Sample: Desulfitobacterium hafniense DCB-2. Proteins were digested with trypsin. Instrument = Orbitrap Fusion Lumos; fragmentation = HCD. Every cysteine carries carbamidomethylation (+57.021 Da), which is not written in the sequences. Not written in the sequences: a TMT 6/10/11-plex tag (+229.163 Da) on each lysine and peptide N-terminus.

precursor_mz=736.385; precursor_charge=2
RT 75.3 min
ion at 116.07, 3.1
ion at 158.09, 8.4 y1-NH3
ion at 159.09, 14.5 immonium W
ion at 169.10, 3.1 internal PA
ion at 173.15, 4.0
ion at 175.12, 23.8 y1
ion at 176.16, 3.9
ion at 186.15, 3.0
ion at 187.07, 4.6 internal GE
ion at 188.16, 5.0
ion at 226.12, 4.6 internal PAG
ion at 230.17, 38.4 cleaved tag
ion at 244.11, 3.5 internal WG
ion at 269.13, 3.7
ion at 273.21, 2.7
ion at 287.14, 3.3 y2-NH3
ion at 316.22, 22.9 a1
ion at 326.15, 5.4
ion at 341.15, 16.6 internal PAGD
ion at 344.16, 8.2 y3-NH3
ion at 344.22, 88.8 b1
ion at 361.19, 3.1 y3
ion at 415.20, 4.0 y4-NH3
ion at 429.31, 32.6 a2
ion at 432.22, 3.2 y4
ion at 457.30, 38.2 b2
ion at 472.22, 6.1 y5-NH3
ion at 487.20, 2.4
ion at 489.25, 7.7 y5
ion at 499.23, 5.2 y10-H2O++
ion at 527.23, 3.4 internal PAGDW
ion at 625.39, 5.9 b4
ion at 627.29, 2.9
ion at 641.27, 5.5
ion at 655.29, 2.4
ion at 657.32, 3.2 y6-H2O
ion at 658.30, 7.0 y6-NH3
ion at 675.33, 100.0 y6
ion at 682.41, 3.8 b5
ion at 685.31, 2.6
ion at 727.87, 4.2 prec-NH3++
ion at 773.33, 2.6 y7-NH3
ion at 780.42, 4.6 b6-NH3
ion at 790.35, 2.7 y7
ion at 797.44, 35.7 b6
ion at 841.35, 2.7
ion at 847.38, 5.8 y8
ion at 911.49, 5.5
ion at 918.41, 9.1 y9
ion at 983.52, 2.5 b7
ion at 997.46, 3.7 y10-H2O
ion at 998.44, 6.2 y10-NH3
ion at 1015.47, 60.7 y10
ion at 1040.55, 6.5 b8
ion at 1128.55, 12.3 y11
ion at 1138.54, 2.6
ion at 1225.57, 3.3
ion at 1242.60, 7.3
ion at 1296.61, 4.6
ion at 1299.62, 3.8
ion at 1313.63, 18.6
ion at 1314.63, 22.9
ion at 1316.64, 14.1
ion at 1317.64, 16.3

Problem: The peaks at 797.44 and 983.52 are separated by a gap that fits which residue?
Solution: Peak-to-peak difference 186.08; matches tryptophan (W), residue mass 186.08.

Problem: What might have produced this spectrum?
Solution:
#1 NLPAGDWGAGER (secure)

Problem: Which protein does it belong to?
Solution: Hydroxypyruvate isomerase (Dhaf_1174, B8G117), residues 64 to 75.

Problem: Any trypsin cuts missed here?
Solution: None were missed.